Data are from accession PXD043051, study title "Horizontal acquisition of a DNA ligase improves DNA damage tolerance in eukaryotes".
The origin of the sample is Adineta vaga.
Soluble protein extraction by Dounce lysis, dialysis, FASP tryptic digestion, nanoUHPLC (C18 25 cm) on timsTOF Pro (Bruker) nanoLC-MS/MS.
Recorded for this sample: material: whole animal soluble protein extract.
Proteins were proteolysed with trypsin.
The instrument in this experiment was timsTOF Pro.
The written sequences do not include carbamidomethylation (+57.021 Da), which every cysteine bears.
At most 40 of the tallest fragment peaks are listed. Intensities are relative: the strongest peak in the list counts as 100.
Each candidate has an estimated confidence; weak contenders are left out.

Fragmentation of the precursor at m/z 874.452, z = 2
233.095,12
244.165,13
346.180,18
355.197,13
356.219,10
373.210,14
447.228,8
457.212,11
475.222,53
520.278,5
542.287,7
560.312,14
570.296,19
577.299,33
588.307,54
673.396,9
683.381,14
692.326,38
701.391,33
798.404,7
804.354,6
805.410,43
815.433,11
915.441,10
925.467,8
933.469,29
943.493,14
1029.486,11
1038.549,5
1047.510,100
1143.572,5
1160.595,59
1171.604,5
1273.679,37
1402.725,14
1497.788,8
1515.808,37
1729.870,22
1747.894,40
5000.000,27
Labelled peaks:
mz,ion
244.17,y2+
373.21,y3+
520.28,y4+
577.30,y5+
692.33,y6+
805.41,y7+
933.47,y8+
1047.51,y9+
1160.60,y10+
1273.68,y11+
1402.73,y12+
1515.81,y13+
233.10,b2+
346.18,b3+
475.22,b4+
588.31,b5+
701.39,b6+
815.43,b7+
943.49,b8+
1171.60,b10+
355.20,y3-H2O+
1143.57,y10-NH3+
1497.79,y13-H2O+
457.21,b4-H2O+
570.30,b5-H2O+
683.38,b6-H2O+
798.40,b7-NH3+
447.23,a4+
560.31,a5+
673.40,a6+
1747.89,prec+
356.22,int LEL
Best candidate: TMLELLNQLDGFEPK
Match confidence: 99%
Monoisotopic mass: 1746.8862 Da
Share of listed intensity explained: 89%
Bond coverage: 12 of 14
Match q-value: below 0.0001